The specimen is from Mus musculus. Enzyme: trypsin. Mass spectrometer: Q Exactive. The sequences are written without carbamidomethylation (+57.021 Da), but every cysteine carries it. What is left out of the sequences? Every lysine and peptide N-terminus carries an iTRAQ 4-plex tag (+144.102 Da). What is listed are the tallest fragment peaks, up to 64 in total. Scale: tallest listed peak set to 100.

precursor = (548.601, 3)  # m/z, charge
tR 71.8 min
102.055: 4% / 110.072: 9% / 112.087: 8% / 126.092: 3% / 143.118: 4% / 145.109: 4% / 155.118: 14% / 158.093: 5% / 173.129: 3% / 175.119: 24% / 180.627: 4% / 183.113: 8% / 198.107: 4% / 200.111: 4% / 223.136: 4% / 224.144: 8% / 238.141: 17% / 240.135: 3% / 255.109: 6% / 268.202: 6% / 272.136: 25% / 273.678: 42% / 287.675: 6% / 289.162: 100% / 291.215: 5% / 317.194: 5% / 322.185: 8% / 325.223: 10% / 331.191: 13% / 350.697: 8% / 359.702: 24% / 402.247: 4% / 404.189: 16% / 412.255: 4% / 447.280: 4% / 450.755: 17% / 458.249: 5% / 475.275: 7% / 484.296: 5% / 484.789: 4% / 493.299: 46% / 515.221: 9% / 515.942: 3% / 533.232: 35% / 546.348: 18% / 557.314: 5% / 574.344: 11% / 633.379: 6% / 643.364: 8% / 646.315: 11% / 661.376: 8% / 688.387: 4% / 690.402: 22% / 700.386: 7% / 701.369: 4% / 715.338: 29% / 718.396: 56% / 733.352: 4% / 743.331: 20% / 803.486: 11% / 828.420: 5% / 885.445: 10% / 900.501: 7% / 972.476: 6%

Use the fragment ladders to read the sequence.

Precursor (3+) at m/z 548.601: neutral mass 1642.781 Da.

Take water plus a proton (19.018) as the start and read the y series from the C-terminus:
y1 175.119: +156.101 = R
y2 289.162: +114.043 = N
y3 404.189: +115.027 = D
y4 533.232: +129.043 = E
y5 646.315: +113.083 = L/I
Delta (MH+ - last y): 997.47 = a gap, left open

b series, read from the N-terminus, starting from a proton (1.007):
b 475.275: +474.268 = a gap, left open
b 574.344: +99.069 = V
b 661.376: +87.032 = S
b 718.396: +57.020 = G

From b 718.396, y 646.315 and the neutral mass: 280.08 = a gap, left open

Result: [gap 474.268]VSG[gap 280.08]LEDNR, incomplete where a mass is shown. Leu and Ile weigh the same, so both are written L.

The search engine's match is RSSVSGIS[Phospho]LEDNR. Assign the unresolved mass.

474.268: [iTRAQ4plex]-RSS, 474.267 by calculation
280.08: IS[Phospho], 280.082 by calculation
The whole peptide comes to 1642.780 Da, against 1642.781 measured.

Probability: 99%
Interpreted peaks:
immonium E 102.055
immonium R-NH3 112.087
cleaved tag 145.109
y1-NH3 158.093
y1 175.119
b3++ 238.141
y2-NH3 272.136
b4++ 287.675
y2 289.162
b5-H2O++ 322.185
b5++ 331.191
b6-H2O++ 350.697
b6++ 359.702
y3 404.189
a3 447.280
b8-H3PO4++ 450.755
b3-NH3 458.249
b3 475.275
y4-H2O 515.221
precursor-H3PO4+++ 515.942
y4 533.232
a4 546.348
b4-NH3 557.314
b4 574.344
a5 633.379
b5-H2O 643.364
y5 646.315
b5 661.376
a6 690.402
b6-H2O 700.386
b6-NH3 701.369
y6-H3PO4 715.338
b6 718.396
y7-H3PO4 828.420
y8-H3PO4 885.445
b8-H3PO4 900.501
y9-H3PO4 972.476